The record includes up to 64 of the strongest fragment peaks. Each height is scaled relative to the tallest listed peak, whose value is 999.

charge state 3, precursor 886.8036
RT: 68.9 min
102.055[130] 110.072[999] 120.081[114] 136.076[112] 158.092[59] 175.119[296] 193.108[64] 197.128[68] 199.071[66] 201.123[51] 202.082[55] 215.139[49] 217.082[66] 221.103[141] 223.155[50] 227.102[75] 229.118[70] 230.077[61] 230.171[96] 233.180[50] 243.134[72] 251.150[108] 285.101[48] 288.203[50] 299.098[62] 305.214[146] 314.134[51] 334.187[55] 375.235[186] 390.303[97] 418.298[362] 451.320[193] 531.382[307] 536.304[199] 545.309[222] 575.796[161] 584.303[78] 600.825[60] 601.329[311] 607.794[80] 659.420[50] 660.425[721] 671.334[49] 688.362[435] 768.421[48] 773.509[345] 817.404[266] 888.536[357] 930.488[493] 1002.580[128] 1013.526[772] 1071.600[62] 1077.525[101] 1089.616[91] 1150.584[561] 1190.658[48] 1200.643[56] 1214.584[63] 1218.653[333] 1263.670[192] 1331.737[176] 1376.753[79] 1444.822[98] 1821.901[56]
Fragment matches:
175.119,y1
288.203,y2
375.235,y3
601.329,y5
688.362,y6
817.404,y7
930.488,y8
1077.525,y9
1214.584,y10
607.794,y10^2+
418.298,b1
531.382,b2
660.425,b3
773.509,b4
888.536,b5
1002.580,b6
1089.616,b7
1218.653,b8
1331.737,b9
1444.822,b10
158.092,y1-NH3
584.303,y5-NH3
671.334,y6-NH3
1013.526,y9-CH4SO
1150.584,y10-CH4SO
575.796,y10-CH4SO^2+
1263.670,y11-CH4SO
1376.753,y12-CH4SO
1821.901,y16-CH4SO
1071.600,b7-H2O
1200.643,b8-H2O
390.303,a1
1190.658,a8
199.071,internal SE-H2O
201.123,internal SL
202.082,internal NS
215.139,internal LE-CO
217.082,internal SE
223.155,internal LH-CO
227.102,internal PE
229.118,internal ID
230.077,internal DN
243.134,internal LE
251.150,internal LH
285.101,internal HM[+15.9949]
314.134,internal ESP
102.055,imm(E)
110.072,imm(H)
305.214,tag ion
Proposed peptide: [+304.2071]-LLEIDNSELLHM[+15.9949]LESPESLR
Confidence in the match: firm
Runners-up: -
Formula: C109[13C]7H193N27[15N]2O39S
Monoisotopic mass: 2657.3907 Da
Precursor mass error: -0.6 ppm
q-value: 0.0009

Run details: The material is from Homo sapiens. Proteins were cut into peptides with trypsin. Measured on Q Exactive (HCD).